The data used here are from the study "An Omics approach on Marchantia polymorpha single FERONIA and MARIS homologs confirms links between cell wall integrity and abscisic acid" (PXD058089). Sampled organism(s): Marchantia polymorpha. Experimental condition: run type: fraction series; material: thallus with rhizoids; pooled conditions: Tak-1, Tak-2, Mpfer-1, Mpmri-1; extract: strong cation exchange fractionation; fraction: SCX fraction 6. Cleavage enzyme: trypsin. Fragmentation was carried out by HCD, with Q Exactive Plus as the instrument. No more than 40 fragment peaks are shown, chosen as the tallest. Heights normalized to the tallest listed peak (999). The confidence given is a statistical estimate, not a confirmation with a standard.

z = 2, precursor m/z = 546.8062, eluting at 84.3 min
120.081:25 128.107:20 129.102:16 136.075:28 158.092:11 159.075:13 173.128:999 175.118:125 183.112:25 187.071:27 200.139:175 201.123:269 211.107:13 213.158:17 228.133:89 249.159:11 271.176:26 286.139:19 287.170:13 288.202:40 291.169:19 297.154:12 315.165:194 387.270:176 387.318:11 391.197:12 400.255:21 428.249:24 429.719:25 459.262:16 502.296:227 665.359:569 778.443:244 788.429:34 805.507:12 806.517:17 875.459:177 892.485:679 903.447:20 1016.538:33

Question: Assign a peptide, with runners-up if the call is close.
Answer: SLNLYDVLR, probability 0.99

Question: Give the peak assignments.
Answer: {"136.075": "imm Y", "158.092": "y(1)-17", "173.128": "a(2)", "175.118": "y(1)", "183.112": "b(2)-18", "200.139": "internal-LN-28", "201.123": "b(2)", "213.158": "internal-VL", "228.133": "internal-LN", "271.176": "y(2)-17", "287.170": "a(3)", "288.202": "y(2)", "297.154": "b(3)-18", "315.165": "b(3)", "387.270": "y(3)", "391.197": "internal-NLY", "400.255": "a(4)", "428.249": "b(4)", "502.296": "y(4)", "665.359": "y(5)", "778.443": "y(6)", "875.459": "y(7)-17", "892.485": "y(7)"}

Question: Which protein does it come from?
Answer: Large ribosomal subunit protein uL4c (AXG93_461s1150, A0A176VDM4), residues 238 to 246; the same sequence is also encoded elsewhere (other genes: 1).

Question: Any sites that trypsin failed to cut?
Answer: No.

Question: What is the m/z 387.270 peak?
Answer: The signal at m/z 387.270 is annotated y(3): the last 3 residues (VLR), charge 1+.